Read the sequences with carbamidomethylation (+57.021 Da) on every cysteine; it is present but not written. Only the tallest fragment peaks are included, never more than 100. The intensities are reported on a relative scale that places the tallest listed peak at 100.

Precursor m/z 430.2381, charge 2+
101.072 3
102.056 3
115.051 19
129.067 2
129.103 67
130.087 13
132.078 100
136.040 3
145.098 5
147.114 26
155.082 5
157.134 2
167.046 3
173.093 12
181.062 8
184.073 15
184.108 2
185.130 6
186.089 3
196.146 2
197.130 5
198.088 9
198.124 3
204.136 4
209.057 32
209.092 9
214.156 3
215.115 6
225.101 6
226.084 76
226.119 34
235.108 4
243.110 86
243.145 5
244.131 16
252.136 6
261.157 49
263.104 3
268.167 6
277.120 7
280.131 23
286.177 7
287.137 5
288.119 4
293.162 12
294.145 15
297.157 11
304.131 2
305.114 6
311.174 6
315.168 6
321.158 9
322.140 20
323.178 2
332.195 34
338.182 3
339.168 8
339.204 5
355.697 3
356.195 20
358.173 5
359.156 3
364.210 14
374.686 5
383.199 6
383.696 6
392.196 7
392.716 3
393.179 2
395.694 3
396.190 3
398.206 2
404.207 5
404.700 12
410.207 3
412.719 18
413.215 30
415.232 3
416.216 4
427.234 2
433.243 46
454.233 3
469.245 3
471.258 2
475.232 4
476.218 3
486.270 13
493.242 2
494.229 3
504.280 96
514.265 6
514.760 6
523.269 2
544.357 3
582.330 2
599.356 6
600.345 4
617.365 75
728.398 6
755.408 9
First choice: NQLATANK [confident]
Modified residues: none
Formula: C35H62N12O13
Precursor mass error: +6.6 ppm
Protein match: Peroxisomal bifunctional enzyme (EHHADH, Q08426)
Observed mass: 858.462 Da
Matched peaks: 147.11 y1, 261.16 y2, 332.20 y3, 433.24 y4, 504.28 y5, 617.37 y6, 243.11 b2, 356.20 b3, 427.23 b4, 129.10 y1-H2O, 130.09 y1-NH3, 243.15 y2-H2O, 244.13 y2-NH3, 315.17 y3-NH3, 415.23 y4-H2O, 416.22 y4-NH3, 486.27 y5-H2O, 599.36 y6-H2O, 728.40 y7-NH3, 364.21 y7-H2O^2, 225.10 b2-H2O, 226.08 b2-NH3, 338.18 b3-H2O, 339.17 b3-NH3, 410.21 b4-NH3, 215.12 a2, 145.10 internal AT-CO, 155.08 internal AT-H2O, 157.13 internal LA-CO, 173.09 internal AT, 185.13 internal LA, 186.09 internal AN, 268.17 internal LAT-H2O, 286.18 internal LAT, 287.14 internal TAN, 358.17 internal ATAN, 101.07 immonium Q

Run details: Taxon: Homo sapiens. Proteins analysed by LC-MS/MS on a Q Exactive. Experimental condition: method: Q Exactive, LC-MS/MS. The protein sample was treated with trypsin for digestion. Which fragmentation method? HCD.